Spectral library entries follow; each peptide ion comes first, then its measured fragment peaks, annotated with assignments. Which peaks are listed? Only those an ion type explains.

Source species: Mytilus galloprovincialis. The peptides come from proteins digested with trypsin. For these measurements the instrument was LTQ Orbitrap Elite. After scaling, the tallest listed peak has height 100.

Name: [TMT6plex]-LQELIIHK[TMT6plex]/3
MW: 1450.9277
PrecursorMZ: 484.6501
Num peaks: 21
102.054 6 Imm-E
110.071 27 Imm-H
230.170 23 cleaved tag
251.150 1 int IH
257.170 2 y2 2+
315.259 4 a1
343.254 12 b1
371.190 2 int QEL
376.276 45 y1
443.317 2 a2
471.313 22 b2
495.323 2 y2-H2O
513.335 53 y2
572.361 16 a3
600.355 100 b3
626.419 22 y3
685.446 17 a4
713.440 65 b4
739.503 4 y4
798.528 4 a5
826.524 23 b5
Match probability: 99%

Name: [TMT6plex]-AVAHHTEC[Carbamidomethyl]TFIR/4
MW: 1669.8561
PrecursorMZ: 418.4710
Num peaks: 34
102.055 9 Imm-E
110.071 100 Imm-H
112.087 2 Imm-R-NH3
120.081 39 Imm-F
133.043 15 Imm-C(cam)
158.092 7 y1-NH3
175.119 39 y1
211.119 2 int HT-CO
221.103 5 int HT-H2O
221.129 6 int TF-CO
230.170 35 cleaved tag
239.114 9 int HT
249.123 2 int TF
271.177 12 y2-NH3
273.213 5 a1
275.126 3 int HH
288.203 48 y2
301.207 22 b1
368.156 3 int HTE
372.281 7 a2
400.276 27 b2
435.272 52 y3
443.318 4 a3
471.313 63 b3
479.258 3 b7-H2O 2+
536.319 19 y4
580.376 29 a4
608.371 93 b4
696.350 7 y5
717.440 4 a5
745.432 9 b5
828.466 8 b6-H2O
846.478 5 b6
975.522 3 b7
Match probability: 99%

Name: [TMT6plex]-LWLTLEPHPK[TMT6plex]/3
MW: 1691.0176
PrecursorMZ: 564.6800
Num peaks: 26
102.054 3 Imm-E
110.071 18 Imm-H
159.091 3 Imm-W
187.143 1 int LT-CO
207.124 9 int PH-CO
215.139 2 int LT
230.170 17 cleaved tag
235.119 11 int PH
315.259 6 a1
343.254 12 b1
376.276 16 y1
455.317 2 y2-H2O
473.328 100 y2
501.337 2 a2
529.333 19 b2
610.384 4 y3
614.422 4 a3
642.416 24 b3
707.442 6 y4
725.455 23 b4-H2O
743.465 46 b4
828.547 4 a5
838.533 4 b5-H2O
856.548 18 b5
957.592 6 a6
985.590 29 b6
Match probability: 99%